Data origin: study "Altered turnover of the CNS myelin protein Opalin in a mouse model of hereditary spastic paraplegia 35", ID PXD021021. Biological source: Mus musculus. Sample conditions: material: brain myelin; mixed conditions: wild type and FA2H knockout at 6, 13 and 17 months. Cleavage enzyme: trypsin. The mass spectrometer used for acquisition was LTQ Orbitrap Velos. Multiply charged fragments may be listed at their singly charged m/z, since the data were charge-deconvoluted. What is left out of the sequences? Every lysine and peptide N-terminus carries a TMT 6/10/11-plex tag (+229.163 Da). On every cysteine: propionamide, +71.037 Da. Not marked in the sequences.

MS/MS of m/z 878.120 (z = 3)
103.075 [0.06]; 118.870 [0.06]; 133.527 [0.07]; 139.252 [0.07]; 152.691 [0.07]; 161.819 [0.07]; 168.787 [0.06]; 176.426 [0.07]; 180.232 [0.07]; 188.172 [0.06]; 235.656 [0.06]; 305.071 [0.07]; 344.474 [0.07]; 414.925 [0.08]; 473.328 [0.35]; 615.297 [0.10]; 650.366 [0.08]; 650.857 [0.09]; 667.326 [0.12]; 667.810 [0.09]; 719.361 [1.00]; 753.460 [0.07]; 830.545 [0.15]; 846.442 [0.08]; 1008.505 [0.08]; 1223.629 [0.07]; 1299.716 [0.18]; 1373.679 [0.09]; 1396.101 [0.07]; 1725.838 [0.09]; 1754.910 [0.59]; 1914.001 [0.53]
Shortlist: {"CLSDPGPHPEPGEGEPFIPK": 0.60, "something unlisted": 0.40}
Neutral mass: 2631.338 Da
Matched peaks:
719.361 → b4
1914.001 → y16
473.328 → y2
1299.716 → y10
830.545 → y5
667.326 → b10++
650.366 → y10++